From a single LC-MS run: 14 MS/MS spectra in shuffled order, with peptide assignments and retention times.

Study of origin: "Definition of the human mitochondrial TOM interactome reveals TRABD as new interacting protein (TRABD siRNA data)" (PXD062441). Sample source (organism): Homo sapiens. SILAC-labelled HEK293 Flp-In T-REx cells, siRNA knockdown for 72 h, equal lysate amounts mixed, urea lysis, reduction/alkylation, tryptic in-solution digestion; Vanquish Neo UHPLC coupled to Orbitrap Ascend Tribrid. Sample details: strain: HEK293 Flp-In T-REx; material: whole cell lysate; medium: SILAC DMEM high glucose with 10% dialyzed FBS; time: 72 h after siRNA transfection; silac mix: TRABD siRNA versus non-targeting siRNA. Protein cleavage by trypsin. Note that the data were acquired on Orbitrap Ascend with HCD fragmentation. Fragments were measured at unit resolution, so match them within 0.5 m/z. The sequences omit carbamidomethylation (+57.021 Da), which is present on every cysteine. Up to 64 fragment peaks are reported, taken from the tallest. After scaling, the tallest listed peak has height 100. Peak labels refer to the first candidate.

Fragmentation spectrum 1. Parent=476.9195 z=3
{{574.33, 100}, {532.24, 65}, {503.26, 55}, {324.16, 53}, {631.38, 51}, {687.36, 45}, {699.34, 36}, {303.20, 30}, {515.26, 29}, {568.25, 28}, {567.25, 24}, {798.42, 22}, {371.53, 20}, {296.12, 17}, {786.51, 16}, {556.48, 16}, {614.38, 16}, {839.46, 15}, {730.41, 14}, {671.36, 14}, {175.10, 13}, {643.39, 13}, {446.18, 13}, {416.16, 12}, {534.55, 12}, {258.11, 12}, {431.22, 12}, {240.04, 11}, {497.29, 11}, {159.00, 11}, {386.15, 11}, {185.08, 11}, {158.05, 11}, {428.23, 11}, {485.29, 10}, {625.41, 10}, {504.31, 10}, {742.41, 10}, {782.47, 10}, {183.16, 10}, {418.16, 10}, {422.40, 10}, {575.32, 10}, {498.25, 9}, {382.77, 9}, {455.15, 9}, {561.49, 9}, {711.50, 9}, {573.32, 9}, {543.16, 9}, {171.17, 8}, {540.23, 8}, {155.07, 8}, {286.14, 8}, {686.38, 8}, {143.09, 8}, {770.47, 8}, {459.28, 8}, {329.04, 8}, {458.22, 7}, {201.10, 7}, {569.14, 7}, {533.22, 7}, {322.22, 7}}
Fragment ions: 185.08 = y1, 446.18 = y3, 503.26 = y4, 574.33 = y5, 687.36 = y6, 786.51 = y7, 458.22 = y8++, 686.38 = y13++, 386.15 = b5, 515.26 = b6, 643.39 = b7, 322.22 = b7++, 742.41 = b8, 485.29 = y4-H2O, 497.29 = b6-H2O, 428.23 = b9++ or y3-H2O, 504.31 = y4 isotope, 575.32 = y5 isotope
Likeliest peptide: GAVSAEQVIAGFNR[+10.0083]
Confidence: high, 99%
Other candidates: none in contention
RT: 56.0 min

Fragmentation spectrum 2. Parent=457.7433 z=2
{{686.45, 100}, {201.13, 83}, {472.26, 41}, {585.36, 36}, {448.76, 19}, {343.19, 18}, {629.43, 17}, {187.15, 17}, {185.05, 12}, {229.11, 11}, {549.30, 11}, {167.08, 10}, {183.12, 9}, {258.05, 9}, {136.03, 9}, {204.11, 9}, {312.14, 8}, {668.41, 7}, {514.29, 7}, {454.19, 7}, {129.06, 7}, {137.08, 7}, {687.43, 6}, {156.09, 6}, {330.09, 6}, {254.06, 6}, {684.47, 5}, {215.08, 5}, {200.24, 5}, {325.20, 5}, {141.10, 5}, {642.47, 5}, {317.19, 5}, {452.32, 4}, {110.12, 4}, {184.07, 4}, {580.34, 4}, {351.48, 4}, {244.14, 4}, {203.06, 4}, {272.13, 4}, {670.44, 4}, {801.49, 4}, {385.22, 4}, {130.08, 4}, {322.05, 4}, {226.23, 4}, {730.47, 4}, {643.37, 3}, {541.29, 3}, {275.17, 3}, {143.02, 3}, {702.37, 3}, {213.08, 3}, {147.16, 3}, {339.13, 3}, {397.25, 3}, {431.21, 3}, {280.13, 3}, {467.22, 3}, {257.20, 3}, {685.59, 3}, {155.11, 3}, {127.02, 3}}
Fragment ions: 185.05 = y1, 272.13 = y2, 343.19 = y3, 472.26 = y4, 585.36 = y5, 686.45 = y6, 229.11 = b2, 330.09 = b3, 643.37 = b6, 730.47 = b7, 167.08 = y1-H2O, 325.20 = y3-H2O, 454.19 = y4-H2O, 668.41 = y6-H2O, 312.14 = b3-H2O, 201.13 = a2, 702.37 = a7, 448.76 = p-H2O++, 687.43 = y6 isotope
Likeliest peptide: DITLEASR[+10.0083]
Confidence: high, 99%
Other candidates: none in contention
RT: 27.4 min

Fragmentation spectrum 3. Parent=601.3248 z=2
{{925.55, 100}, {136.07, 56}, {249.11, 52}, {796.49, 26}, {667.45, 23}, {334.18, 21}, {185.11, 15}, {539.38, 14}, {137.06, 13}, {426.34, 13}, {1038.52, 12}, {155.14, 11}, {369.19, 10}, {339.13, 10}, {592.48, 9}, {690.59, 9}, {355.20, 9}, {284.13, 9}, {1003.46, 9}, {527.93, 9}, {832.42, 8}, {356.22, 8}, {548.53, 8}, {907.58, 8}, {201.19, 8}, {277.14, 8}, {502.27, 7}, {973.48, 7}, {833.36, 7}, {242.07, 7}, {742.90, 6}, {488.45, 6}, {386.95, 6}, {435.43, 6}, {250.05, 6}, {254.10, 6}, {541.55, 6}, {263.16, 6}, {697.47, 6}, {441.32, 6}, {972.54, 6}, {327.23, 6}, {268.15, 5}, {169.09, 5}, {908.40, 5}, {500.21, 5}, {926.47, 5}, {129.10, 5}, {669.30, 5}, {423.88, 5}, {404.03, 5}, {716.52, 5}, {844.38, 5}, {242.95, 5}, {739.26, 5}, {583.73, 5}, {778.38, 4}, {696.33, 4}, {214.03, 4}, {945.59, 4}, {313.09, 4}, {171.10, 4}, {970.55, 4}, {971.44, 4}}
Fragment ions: 185.11 = y1, 313.09 = y2, 426.34 = y3, 539.38 = y4, 667.45 = y5, 334.18 = y5++, 796.49 = y6, 925.55 = y7, 1038.52 = y8, 277.14 = b2, 778.38 = y6-H2O, 907.58 = y7-H2O, 249.11 = a2, 592.48 = p-H2O++, 908.40 = y7-H2O isotope, 926.47 = y7 isotope
Likeliest peptide: YIEEQLLQR[+10.0083]
Confidence: high, 99%
Other candidates: none in contention
RT: 43.0 min

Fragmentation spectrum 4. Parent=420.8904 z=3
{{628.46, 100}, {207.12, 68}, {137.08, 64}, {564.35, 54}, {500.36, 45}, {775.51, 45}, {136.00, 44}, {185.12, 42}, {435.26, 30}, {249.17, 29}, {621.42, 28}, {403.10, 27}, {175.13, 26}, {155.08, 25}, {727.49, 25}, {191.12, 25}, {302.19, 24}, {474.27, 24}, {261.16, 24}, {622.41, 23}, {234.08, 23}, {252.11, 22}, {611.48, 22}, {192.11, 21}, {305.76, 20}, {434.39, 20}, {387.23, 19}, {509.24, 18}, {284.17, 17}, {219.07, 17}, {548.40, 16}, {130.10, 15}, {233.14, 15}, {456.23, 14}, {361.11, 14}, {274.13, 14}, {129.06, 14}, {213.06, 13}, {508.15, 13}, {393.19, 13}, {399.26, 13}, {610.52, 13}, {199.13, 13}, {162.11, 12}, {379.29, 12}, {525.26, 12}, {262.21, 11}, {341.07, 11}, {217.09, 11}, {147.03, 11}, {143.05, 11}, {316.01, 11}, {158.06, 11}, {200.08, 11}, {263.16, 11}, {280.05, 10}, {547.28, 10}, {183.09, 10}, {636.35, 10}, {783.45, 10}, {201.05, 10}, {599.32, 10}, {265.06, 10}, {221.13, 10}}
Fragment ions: 155.08 = y1, 302.19 = y2, 403.10 = y3, 474.27 = y4, 621.42 = y5, 775.51 = y7, 137.08 = y1-H2O, 284.17 = y2-H2O, 217.09 = b2-H2O, 207.12 = a2, 456.23 = y8++ or y4-H2O
Likeliest peptide: SFDK[+8.0142]GPFATFK[+8.0142]
Confidence: high, 99%
Other candidates: none in contention
RT: 46.4 min

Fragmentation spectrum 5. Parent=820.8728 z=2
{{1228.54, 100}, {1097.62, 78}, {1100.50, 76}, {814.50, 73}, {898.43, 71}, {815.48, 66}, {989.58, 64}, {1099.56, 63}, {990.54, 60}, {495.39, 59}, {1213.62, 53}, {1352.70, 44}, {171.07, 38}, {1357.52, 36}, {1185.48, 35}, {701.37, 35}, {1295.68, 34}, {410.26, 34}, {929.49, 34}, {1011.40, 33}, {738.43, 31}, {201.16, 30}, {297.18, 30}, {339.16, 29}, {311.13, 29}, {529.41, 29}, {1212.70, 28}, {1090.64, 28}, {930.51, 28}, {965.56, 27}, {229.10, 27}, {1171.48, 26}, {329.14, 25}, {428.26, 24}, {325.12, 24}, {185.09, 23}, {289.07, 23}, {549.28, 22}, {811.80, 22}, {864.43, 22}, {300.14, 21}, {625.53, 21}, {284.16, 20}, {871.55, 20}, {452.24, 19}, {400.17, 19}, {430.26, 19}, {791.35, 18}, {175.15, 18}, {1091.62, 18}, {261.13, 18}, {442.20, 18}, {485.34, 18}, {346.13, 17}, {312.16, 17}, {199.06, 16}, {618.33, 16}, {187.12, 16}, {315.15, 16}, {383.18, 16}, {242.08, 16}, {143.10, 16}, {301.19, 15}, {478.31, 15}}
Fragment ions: 185.09 = y1, 495.39 = y3, 738.43 = y5, 898.43 = y6, 1011.40 = y7, 1171.48 = y8, 1228.54 = y9, 1357.52 = y10, 171.07 = b2, 284.16 = b3, 478.31 = y3-NH3, 452.24 = b5-H2O, 143.10 = a2, 442.20 = a5, 811.80 = p-H2O++
Likeliest peptide: IGLEGCLCQDFYR[+10.0083]
Confidence: high, 99%
Other candidates: none in contention
RT: 59.1 min

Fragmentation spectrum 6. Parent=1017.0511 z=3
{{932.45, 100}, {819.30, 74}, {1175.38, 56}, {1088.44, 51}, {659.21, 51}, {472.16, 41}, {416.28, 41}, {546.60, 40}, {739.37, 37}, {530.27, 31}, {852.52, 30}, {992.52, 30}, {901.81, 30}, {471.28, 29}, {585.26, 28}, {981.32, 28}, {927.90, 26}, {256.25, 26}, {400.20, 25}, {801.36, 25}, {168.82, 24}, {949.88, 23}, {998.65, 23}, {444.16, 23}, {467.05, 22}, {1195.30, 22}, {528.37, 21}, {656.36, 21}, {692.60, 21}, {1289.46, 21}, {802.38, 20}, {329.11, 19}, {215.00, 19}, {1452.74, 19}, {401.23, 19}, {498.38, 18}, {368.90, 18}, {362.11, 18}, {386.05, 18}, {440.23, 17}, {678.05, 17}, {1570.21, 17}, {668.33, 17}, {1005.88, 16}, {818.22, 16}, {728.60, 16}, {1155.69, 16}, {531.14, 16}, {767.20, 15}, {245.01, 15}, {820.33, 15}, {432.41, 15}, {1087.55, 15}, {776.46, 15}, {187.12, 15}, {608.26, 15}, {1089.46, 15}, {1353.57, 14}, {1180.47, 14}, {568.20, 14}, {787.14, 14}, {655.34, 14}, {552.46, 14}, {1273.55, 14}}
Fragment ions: 416.28 = y3, 530.27 = y4, 659.21 = y5, 819.30 = y6, 932.45 = y7, 1088.44 = y9, 1175.38 = y10, 1289.46 = y11, 1452.74 = y12, 927.90 = y16++, 329.11 = b3, 386.05 = b4, 1195.30 = b10, 1353.57 = b12, 981.32 = b17++, 801.36 = y6-H2O, 820.33 = y6 isotope, 1089.46 = y9 isotope
Likeliest peptide: VNDGVCDCCDGTDEYNSGVICENTCK[+8.0142]
Confidence: high, 98%
Other candidates: none in contention
RT: 40.1 min

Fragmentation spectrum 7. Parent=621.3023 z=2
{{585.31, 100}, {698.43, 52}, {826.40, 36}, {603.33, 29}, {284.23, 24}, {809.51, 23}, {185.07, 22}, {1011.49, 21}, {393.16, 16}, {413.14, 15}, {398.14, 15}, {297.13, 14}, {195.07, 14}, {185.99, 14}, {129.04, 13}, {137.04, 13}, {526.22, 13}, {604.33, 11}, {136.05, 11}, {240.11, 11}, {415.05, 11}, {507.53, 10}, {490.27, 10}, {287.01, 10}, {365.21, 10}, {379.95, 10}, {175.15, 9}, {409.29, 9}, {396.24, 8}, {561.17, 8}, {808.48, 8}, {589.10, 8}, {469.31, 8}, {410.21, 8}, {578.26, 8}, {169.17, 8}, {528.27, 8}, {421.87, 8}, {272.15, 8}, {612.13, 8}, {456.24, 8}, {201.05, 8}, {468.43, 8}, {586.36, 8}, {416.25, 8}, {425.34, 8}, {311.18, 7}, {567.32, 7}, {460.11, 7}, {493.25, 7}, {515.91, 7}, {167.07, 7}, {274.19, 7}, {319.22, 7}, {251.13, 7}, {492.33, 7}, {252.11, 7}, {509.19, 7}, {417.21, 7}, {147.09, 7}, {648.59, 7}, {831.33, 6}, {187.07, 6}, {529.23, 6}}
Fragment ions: 185.07 = y1, 284.23 = y2, 413.14 = y3, 528.27 = y4, 585.31 = y5, 698.43 = y6, 826.40 = y7, 1011.49 = y9, 167.07 = y1-H2O, 396.24 = y3-NH3, 567.32 = y5-H2O, 398.14 = b4-H2O, 526.22 = b5-H2O, 586.36 = y5 isotope
Likeliest peptide: ETGQQIGDEVR[+10.0083]
Confidence: high, 99%
Other candidates: none in contention
RT: 23.1 min

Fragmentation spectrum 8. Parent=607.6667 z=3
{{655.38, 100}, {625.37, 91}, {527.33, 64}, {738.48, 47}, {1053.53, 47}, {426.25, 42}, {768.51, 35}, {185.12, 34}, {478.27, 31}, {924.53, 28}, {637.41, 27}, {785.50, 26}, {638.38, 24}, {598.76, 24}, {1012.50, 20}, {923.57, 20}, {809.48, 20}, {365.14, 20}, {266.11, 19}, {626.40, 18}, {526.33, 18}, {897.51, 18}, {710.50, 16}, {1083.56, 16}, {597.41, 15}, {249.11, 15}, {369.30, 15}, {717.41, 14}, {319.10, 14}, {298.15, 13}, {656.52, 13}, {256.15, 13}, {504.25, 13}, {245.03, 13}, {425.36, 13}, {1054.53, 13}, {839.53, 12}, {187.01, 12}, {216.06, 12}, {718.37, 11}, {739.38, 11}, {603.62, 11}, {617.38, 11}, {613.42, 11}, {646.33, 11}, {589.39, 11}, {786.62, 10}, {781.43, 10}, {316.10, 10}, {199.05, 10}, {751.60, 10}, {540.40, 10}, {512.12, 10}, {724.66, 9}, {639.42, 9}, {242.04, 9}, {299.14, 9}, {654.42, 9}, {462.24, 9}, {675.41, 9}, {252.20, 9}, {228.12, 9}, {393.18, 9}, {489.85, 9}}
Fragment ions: 185.12 = y1, 256.15 = y2, 369.30 = y3, 426.25 = y4, 527.33 = y5, 655.38 = y6, 768.51 = y7, 897.51 = y8, 1012.50 = y9, 1083.56 = y10, 598.76 = y11++, 266.11 = b2, 365.14 = b3, 478.27 = b4, 625.37 = b5, 738.48 = b6, 809.48 = b7, 924.53 = b8, 1053.53 = b9, 637.41 = y6-H2O, 249.11 = b2-NH3, 781.43 = a7, 626.40 = b5 isotope, 656.52 = y6 isotope, 739.38 = b6 isotope, 1054.53 = b9 isotope
Likeliest peptide: HQVLFIADEIQTGLAR[+10.0083]
Confidence: high, 99%
Other candidates: none in contention
RT: 63.7 min

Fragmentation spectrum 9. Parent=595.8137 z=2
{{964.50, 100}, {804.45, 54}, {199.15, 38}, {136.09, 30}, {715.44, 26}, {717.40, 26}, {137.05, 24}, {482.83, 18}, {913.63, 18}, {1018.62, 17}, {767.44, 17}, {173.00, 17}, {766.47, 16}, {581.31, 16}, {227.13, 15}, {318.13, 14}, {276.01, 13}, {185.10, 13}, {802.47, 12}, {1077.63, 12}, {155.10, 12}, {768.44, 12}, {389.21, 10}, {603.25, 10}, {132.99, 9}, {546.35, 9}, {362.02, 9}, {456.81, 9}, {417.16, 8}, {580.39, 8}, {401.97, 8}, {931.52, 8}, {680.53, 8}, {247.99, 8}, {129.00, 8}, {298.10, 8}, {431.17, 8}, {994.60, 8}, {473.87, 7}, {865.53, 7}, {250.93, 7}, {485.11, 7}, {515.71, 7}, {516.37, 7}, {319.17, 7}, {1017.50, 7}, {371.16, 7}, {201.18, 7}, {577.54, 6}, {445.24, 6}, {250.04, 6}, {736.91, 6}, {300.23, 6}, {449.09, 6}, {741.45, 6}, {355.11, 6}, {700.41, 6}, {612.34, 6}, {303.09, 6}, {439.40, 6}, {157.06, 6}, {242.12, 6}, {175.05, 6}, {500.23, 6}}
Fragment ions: 185.10 = y1, 298.10 = y2, 445.24 = y3, 516.37 = y4, 603.25 = y5, 717.40 = y6, 804.45 = y7, 964.50 = y8, 482.83 = y8++, 1077.63 = y9, 227.13 = b2, 700.41 = y6-NH3, 199.15 = a2, 865.53 = a8
Likeliest peptide: LLCSNSAFLR[+10.0083]
Confidence: high, 99%
Other candidates: none in contention
RT: 44.6 min

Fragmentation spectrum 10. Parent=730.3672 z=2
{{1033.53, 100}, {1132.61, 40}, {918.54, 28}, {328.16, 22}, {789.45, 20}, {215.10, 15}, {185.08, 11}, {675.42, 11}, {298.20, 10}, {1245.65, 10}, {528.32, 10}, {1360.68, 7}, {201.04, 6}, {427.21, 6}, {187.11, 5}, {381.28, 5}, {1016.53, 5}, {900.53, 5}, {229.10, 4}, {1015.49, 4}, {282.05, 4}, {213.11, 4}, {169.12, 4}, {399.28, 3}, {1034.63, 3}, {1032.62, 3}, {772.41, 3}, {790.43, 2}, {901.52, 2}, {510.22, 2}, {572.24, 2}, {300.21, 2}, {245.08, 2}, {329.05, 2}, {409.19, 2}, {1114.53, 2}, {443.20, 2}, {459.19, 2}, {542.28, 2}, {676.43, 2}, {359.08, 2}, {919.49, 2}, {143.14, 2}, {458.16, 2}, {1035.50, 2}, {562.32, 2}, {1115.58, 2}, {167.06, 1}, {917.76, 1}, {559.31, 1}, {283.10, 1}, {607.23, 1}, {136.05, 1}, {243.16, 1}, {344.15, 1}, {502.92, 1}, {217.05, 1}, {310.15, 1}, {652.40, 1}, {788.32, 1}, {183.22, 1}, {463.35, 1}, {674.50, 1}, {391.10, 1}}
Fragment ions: 185.08 = y1, 298.20 = y2, 528.32 = y4, 675.42 = y5, 789.45 = y6, 918.54 = y7, 1033.53 = y8, 1132.61 = y9, 1245.65 = y10, 1360.68 = y11, 215.10 = b2, 328.16 = b3, 510.22 = y4-H2O, 772.41 = y6-NH3, 900.53 = y7-H2O, 187.11 = a2, 300.21 = a3, 399.28 = a4, 676.43 = y5 isotope, 790.43 = y6 isotope, 919.49 = y7 isotope, 1034.63 = y8 isotope
Likeliest peptide: VDLVDENFTELR[+10.0083]
Confidence: high, 99%
Other candidates: none in contention
RT: 58.1 min

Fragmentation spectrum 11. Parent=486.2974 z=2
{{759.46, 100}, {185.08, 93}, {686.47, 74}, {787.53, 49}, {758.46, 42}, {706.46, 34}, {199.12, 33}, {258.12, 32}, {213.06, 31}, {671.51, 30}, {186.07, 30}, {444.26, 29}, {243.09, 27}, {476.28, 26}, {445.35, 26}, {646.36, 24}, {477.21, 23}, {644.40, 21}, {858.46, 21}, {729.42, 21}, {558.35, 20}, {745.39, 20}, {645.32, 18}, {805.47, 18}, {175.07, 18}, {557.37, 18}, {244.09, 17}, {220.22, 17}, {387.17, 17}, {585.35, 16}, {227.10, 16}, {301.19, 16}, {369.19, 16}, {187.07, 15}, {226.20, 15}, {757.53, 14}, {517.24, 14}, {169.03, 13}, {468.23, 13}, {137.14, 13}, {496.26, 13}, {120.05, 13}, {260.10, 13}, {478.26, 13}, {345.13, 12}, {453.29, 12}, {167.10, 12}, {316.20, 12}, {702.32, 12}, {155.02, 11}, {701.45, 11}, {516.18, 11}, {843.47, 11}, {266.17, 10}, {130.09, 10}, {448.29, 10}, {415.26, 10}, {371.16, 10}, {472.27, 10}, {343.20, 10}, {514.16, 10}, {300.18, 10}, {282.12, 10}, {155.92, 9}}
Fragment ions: 185.08 = y1, 300.18 = y2, 496.26 = y4, 706.46 = y6, 805.47 = y7, 266.17 = b2, 476.28 = b4, 787.53 = b7, 167.10 = y1-H2O, 282.12 = y2-H2O, 345.13 = b3-H2O
Likeliest peptide: R[+10.0083]VPIPVDR[+10.0083]
Confidence: high, 99%
Other candidates: none in contention
RT: 29.0 min

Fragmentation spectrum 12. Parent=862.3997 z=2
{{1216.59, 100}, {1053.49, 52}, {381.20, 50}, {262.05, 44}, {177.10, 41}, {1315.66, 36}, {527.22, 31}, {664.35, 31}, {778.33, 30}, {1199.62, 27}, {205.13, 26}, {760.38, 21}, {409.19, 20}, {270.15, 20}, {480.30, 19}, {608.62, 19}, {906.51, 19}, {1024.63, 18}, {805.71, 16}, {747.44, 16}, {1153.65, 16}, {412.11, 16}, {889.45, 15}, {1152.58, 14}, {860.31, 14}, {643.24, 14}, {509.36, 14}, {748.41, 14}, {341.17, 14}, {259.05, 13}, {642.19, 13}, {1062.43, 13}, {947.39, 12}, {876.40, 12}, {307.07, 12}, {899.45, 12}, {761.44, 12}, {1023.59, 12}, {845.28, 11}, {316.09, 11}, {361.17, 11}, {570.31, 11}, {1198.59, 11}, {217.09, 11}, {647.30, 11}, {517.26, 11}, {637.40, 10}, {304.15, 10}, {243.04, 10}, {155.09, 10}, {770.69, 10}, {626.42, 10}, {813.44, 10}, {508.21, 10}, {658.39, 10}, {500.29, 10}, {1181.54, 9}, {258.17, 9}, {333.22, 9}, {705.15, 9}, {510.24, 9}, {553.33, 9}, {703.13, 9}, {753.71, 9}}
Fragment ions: 155.09 = y1, 270.15 = y2, 341.17 = y3, 412.11 = y4, 527.22 = y5, 664.35 = y6, 778.33 = y7, 906.51 = y8, 1053.49 = y9, 1216.59 = y10, 1315.66 = y11, 658.39 = y11++, 205.13 = b2, 262.05 = b3, 409.19 = b4, 508.21 = b5, 647.30 = y6-NH3, 177.10 = a2, 381.20 = a4, 480.30 = a5, 643.24 = a6, 760.38 = y7-H2O or y13++
Likeliest peptide: GFGFVYFQNHDAADK[+8.0142]
Confidence: high, 99%
Other candidates: none in contention
RT: 54.9 min

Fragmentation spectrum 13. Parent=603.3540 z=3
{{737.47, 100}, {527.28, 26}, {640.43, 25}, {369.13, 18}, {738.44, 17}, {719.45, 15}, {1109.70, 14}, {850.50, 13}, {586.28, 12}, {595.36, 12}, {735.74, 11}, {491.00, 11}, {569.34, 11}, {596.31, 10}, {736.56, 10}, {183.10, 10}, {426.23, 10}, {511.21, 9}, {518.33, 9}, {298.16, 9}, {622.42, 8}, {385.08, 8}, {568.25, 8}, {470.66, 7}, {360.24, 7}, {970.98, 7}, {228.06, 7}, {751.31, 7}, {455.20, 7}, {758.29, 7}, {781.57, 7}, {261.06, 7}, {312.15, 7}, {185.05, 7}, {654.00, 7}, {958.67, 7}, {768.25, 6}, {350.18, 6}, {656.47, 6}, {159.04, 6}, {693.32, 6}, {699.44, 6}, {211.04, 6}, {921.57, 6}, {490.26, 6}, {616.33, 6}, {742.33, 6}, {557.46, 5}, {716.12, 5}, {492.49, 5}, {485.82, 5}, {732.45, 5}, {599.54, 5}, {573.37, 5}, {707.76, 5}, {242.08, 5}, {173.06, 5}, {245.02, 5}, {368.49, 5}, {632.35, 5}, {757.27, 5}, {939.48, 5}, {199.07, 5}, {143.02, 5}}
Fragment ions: 185.05 = y1, 298.16 = y2, 426.23 = y3, 527.28 = y4, 640.43 = y5, 737.47 = y6, 369.13 = y6++, 850.50 = y7, 921.57 = y8, 1109.70 = y10, 586.28 = b6, 699.44 = b7, 622.42 = y5-H2O, 719.45 = y6-H2O, 183.10 = b2-H2O, 568.25 = b6-H2O, 569.34 = b6-NH3, 632.35 = b13-H2O++, 173.06 = a2, 738.44 = y6 isotope
Likeliest peptide: LSLSNAISTALPLTQLR[+10.0083]
Confidence: high, 99%
Other candidates: none in contention
RT: 69.5 min

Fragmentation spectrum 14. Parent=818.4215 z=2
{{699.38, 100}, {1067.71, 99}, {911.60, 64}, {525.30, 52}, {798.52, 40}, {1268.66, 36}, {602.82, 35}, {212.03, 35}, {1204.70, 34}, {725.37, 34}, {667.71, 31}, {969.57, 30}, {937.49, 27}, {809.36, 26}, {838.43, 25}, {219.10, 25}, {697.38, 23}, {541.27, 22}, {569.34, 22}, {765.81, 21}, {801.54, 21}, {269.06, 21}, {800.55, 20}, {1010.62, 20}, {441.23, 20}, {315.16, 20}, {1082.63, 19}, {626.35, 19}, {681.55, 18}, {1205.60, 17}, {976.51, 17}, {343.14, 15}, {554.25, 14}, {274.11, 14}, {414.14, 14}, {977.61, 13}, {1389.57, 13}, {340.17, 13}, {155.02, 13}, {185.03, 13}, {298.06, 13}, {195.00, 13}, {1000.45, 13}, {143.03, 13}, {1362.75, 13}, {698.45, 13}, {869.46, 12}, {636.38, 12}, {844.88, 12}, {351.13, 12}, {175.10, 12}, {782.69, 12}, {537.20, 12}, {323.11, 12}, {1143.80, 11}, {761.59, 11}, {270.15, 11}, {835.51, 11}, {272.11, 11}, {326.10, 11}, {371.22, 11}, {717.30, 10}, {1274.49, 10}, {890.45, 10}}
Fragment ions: 155.02 = y1, 315.16 = y2, 525.30 = y4, 969.57 = y8, 1082.63 = y9, 1268.66 = y10, 761.59 = y13++, 212.03 = b2, 269.06 = b3, 554.25 = b5, 298.06 = y2-NH3, 636.38 = y5-NH3, 838.43 = y7-NH3, 195.00 = b2-NH3, 351.13 = b4-NH3, 537.20 = b5-NH3, 340.17 = a4, 809.36 = p-H2O++
Likeliest peptide: NPGVWLNTTQPLCK[+8.0142]
Confidence: high, 99%
Other candidates: none in contention
RT: 52.5 min